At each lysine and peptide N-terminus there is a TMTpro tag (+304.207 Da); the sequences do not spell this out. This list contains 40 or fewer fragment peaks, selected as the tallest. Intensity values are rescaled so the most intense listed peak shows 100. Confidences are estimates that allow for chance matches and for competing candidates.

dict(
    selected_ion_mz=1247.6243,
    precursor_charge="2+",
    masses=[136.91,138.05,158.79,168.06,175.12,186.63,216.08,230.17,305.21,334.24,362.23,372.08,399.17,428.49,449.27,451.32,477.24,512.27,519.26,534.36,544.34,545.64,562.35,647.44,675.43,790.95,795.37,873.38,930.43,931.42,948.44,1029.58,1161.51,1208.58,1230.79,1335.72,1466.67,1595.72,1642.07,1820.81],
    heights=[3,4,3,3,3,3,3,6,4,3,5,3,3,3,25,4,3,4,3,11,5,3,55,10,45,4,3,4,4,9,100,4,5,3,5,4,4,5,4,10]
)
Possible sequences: {"GSLIPEGATGFPDPGSTSENTR": "90%"}
Modified residues: only the fixed ones
Molecular formula: C100[13C]7H169N27[15N]2O39
Calculated mass: 2493.2308 Da
Error: +1.3 ppm
Bond coverage: 8 of 21
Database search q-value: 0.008
Order not fixed by the main ion series: P5-A8, T9-D13, P14-S18, E19-T21
Fragment ions:
  175.12 y1
  305.21 tag ion
  334.24 a1
  362.23 b1
  449.27 b2
  519.26 y4
  534.36 a3
  544.34 b3-H2O
  562.35 b3
  647.44 a4
  675.43 b4
  930.43 y9-H2O
  948.44 y9
  1029.58 b8

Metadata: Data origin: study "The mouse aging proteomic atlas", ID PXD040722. Origin (species): Mus musculus. Sample details: strain: C57BL/6J; genotype: wild type; mixed in run: ages 6, 15, 24 and 30 months. Proteins were subjected to digestion with trypsin. MS/MS acquired on Orbitrap Fusion Lumos.